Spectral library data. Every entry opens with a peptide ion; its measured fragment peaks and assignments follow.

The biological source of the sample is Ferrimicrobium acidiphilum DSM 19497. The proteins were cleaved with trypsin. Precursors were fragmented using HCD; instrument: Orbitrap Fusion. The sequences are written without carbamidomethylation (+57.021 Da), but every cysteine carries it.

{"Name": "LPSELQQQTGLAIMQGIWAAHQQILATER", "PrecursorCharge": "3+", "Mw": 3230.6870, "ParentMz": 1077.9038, "peak_mz": [1155.123,1040.547,1347.208,1283.177,1104.597,1072.240,173.399,1154.620,1423.745,1166.630,1095.593,1218.648,1282.682,1019.044,1237.669,927.486,1403.753,797.430,958.538,427.220,1346.709,1104.096,668.364,984.028,1511.792,540.305,924.482,796.422,1274.165,1379.751,1266.671,848.444,926.980,983.521,1338.197,712.381,1071.915,1040.212,1593.858,1195.641,589.332,1210.135,1403.256,959.528,1066.898,1721.917,1063.559,512.308,476.246,830.473,1025.534,1468.778,548.302,1064.249,1852.941,633.839,1034.545,1468.294,1322.717,1008.516,1079.510,555.281,998.516,683.338], "rel": [1000,933,918,888,798,683,676,629,604,599,491,476,466,462,459,453,451,426,424,418,407,399,396,389,388,371,353,353,339,331,320,305,303,288,273,266,237,214,212,209,208,199,191,188,176,174,174,173,173,168,167,161,159,156,152,146,146,145,142,136,135,135,134,131], "ann": ["y(21)^2+i","","y(24)^2+i","y(23)^2+i","y(20)^2+i","p-NH3^3","","y(21)^2","y(12)","y(10)","y(9)","y(22)^2","y(23)^2","y(18)^2","y(11)","y(16)^2+i","y(25)^2+i","y(14)^2","y(8)","b(4)","y(24)^2","y(20)^2","b(6)","y(17)^2+i","","b(5)","b(8)","b(7)","y(23)-NH3^2","b(13)","b(12)","","y(16)^2","y(17)^2","y(24)-NH3^2","y(12)^2","","y(28)^3","y(14)","b(11)","y(5)","y(22)-NH3^2","y(25)^2","","","y(15)","","a(5)","y(4)","y(7)","b(9)","","y(9)^2","","y(16)","","","","","","","int. PSELQ","","int. PSELQQ"]}
Match confidence: 0.90
Alternatives: PLSELQQQTGLAIMQGIWAAHQQILATER, 0.10

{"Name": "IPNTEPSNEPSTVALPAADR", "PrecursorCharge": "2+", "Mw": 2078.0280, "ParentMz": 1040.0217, "peak_mz": [1524.771,529.276,1097.601,555.279,983.478,1031.516,173.394,762.891,982.447,713.396,1550.770,1031.018,642.358,537.267,442.194,1227.640,1869.877,1340.667,1226.639,1653.810,175.119,527.280,1755.890,934.959,1438.689,1427.723,426.238,1868.940,853.409,1049.153,869.360,974.477,1507.754,1018.014,1403.641,169.417,1621.910,424.184,913.513,965.430,1533.715,475.210,528.413,232.488,229.060], "rel": [1000,494,452,375,327,295,250,177,168,162,153,133,90,79,77,76,69,68,65,62,61,59,56,54,49,48,48,46,43,42,40,39,39,39,37,36,35,34,32,32,31,30,29,26,25], "ann": ["y(15)","y(5)","y(11)","b(5)","y(19)^2","p-NH3^2","","y(15)^2","b(9)","y(7)","b(15)","p-H2O^2","y(6)","b(5)-H2O","int. PNTE","y(12)+i","","y(13)","y(12)","y(16)","y(1)","a(5)","","y(18)^2","","y(14)","b(4)","","b(8)","","","y(19)-H2O^2","y(15)-NH3","","","","","","y(9)","b(9)-NH3","","","","",""]}
Match confidence: 0.99

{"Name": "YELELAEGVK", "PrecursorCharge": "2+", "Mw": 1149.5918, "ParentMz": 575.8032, "peak_mz": [858.493,265.118,293.113,745.409,136.075,616.367,987.534,173.397,503.282,522.724,303.203,406.197,522.927,969.523,432.244,202.086,243.134,727.397,523.126,522.526,215.139,429.752,535.244,558.289,614.367,567.301,614.117,147.112,246.181,315.837,157.281,273.667,234.237,136.064,277.702,130.086,116.977,265.142], "rel": [1000,488,459,341,339,224,213,155,116,72,71,55,54,48,48,44,43,29,27,27,21,21,20,20,19,18,17,15,15,14,12,12,12,11,11,10,10,10], "ann": ["y(8)","a(2)","b(2)","y(7)","Y immonium","y(6)","y(9)","","y(5)","","y(3)","b(3)","","y(9)-H2O","y(4)","","int. EL","y(7)-H2O","","","int. EL-CO","y(8)^2","b(4)","","","","","y(1)","y(2)","","","","","","","y(1)-NH3","",""]}
Match confidence: 0.99